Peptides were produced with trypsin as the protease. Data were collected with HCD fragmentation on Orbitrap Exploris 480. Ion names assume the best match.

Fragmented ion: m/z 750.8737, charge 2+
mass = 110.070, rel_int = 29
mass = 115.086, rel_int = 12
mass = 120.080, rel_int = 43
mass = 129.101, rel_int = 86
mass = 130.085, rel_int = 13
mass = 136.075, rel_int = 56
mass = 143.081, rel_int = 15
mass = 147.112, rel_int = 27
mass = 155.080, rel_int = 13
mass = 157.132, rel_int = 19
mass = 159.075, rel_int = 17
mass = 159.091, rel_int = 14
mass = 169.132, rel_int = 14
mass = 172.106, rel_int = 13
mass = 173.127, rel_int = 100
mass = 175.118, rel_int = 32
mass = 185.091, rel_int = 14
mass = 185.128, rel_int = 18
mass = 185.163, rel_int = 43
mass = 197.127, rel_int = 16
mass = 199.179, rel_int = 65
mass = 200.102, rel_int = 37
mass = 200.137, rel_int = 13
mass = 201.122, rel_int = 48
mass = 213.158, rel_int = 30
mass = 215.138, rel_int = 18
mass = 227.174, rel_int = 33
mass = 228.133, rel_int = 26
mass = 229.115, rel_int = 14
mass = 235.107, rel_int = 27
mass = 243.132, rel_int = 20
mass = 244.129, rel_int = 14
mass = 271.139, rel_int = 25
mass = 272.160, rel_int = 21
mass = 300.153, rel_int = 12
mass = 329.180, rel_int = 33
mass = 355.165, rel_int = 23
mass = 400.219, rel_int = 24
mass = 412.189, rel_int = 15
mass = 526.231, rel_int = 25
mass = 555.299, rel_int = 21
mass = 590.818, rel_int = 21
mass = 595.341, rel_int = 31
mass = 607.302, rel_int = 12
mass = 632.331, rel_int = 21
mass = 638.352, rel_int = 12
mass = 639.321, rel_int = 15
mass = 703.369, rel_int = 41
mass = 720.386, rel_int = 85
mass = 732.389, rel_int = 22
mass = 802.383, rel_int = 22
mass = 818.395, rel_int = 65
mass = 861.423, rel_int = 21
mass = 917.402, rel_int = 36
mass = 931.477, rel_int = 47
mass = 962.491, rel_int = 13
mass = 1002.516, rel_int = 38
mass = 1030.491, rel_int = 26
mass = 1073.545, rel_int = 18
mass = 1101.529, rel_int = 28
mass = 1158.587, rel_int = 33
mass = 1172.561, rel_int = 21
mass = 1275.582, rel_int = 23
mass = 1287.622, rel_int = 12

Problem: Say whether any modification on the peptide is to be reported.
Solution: No modification to report.

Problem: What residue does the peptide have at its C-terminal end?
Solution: A, alanine.

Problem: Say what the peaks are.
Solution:
355.165 y3+
412.189 y4+
526.231 y5+
639.321 y6+
802.383 y7+
917.402 y8+
1030.491 y9+
1101.529 y10+
1172.561 y11+
201.122 b2+
329.180 b3+
400.219 b4+
200.102 y2-H2O+
173.127 a2+
271.139 int. QAA
300.153 int. AID
110.070 imm. H
136.075 imm. Y

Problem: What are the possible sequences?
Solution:
- TVQAAIDYINGHQA - 99%